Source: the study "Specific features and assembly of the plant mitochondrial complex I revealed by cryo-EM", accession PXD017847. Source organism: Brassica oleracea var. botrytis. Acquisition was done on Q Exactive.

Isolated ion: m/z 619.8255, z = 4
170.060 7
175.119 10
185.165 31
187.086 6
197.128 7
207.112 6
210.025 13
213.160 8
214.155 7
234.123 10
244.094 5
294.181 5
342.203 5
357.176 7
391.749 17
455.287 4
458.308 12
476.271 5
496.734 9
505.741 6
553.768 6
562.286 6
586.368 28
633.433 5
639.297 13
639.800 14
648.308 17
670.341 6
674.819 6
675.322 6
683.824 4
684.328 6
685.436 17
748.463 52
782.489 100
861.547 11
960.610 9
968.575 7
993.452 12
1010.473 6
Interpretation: not identified
Neutral mass: 2475.273 Da